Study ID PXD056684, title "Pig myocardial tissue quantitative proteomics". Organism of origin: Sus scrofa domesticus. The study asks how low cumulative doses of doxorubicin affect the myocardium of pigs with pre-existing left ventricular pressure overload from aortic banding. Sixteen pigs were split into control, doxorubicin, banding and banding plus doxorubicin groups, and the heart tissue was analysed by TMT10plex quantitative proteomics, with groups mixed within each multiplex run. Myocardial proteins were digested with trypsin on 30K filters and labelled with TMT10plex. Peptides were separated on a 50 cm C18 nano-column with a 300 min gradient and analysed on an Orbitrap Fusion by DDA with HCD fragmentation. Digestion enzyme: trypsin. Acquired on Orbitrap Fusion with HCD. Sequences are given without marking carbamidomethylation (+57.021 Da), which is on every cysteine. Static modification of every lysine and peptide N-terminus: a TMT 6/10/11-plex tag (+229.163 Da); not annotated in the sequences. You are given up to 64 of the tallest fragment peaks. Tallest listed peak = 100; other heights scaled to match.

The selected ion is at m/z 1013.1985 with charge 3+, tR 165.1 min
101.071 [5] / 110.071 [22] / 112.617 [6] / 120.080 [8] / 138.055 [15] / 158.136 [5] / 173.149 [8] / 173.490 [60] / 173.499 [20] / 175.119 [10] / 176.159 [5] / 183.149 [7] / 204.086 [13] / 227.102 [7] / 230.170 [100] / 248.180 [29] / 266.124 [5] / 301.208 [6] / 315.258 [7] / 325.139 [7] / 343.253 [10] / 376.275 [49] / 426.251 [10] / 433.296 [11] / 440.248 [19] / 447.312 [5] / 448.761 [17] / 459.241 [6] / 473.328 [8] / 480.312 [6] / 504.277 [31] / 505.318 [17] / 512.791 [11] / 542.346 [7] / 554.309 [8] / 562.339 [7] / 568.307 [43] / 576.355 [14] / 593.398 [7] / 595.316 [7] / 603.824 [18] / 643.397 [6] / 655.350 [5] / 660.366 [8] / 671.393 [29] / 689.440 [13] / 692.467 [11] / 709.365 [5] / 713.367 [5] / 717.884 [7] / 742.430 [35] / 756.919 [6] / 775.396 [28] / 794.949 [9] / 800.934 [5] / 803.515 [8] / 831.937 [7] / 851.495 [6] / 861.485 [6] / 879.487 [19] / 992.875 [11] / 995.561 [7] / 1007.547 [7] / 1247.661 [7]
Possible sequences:
  ALQEAHQQALDDLQAEEDKVNTL (99%)
Modified residues: only the fixed ones | Elemental formula: C124[13C]8H215N33[15N]2O46 | Calculated monoisotopic mass: 3036.5770 Da | Backbone bonds with an ion: 14 of 22 | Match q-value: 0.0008 | Precursor neutral mass: 3036.574 Da | Termini: one end was not made by the enzyme
Fragment ions: 101.071 -> immonium Q | 110.071 -> immonium H | 230.170 -> tag ion | 301.208 -> b1 | 440.248 -> b6^2 | 504.277 -> b7^2 | 542.346 -> b3 | 568.307 -> b8^2 | 595.316 -> b9-17^2 | 603.824 -> b9^2 | 643.397 -> a4 | 660.366 -> b10^2 | 671.393 -> b4 | 709.365 -> b11-17^2 | 717.884 -> b11^2 | 742.430 -> b5 | 775.396 -> b12^2 | 803.515 -> y5 | 831.937 -> b13^2 | 851.495 -> a6 | 861.485 -> b6-18 | 879.487 -> b6 | 1007.547 -> b7 | 1247.661 -> y9